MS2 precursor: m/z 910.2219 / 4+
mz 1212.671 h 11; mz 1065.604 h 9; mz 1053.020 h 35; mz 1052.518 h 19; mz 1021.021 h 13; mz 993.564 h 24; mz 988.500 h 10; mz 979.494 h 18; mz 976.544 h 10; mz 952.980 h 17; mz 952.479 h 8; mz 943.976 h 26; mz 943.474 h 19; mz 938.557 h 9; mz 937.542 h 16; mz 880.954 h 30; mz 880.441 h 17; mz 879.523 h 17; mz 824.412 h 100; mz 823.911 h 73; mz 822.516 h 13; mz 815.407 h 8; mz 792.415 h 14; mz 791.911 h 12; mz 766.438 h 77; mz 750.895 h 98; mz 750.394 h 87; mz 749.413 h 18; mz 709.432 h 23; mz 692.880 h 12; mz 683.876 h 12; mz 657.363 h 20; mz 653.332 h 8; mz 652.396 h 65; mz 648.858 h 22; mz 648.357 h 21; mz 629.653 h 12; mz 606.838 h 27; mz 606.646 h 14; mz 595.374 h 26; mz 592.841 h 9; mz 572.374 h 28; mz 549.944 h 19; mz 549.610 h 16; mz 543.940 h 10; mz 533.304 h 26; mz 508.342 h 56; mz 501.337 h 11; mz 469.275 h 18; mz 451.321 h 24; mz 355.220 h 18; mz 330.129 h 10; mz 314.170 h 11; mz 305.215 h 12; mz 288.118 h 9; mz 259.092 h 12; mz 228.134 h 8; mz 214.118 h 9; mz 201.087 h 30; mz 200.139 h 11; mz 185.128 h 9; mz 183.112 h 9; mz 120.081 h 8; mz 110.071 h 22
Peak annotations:
y1: 451.321
y2: 508.342
y3: 595.374
y4: 652.396
y5: 766.438
y6: 879.523
y7: 993.564
b2: 501.337
b3: 572.374
b4: 709.432
b4++: 355.220
b5: 822.516
b6: 937.542
b6++: 469.275
b7: 1065.604
b7++: 533.304
b8: 1212.671
b8++: 606.838
b9++: 657.363
b10++: 692.880
b11++: 750.394
b12++: 823.911
b15++: 952.479
b17++: 1052.518
y5-NH3: 749.413
y7-NH3: 976.544
b9-H2O++: 648.357
b10-H2O++: 683.876
b12-NH3++: 815.407
b15-H2O++: 943.474
b15-NH3++: 943.976
b16-NH3++: 979.494
internal LA: 185.128
internal NL-CO: 200.139
internal AE: 201.087
internal VN: 214.118
internal NL: 228.134
internal EE: 259.092
internal TAD: 288.118
internal AEL: 314.170
internal AEE: 330.129
imm H: 110.071
imm F: 120.081
tag ion: 305.215
b9-H2O++ isotope: 648.858
b11++ isotope: 750.895
b12++ isotope: 824.412
b15++ isotope: 952.980
b17++ isotope: 1053.020
Top candidate: [+304.2071]-PVAHIDQFTADM[+15.9949]LGSAELAEEVNLNGSGK[+304.2071] - firm
Explained intensity: 86%
Bond coverage: 20 of 28
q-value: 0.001
Protein: T-complex protein 1 subunit delta (CCT4, P50991)
Location: 344-372
Protein's organism: Homo sapiens
Observed mass: 3636.858 Da

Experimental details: The sample was obtained from Homo sapiens. The protease here was trypsin. Fragmentation type: HCD.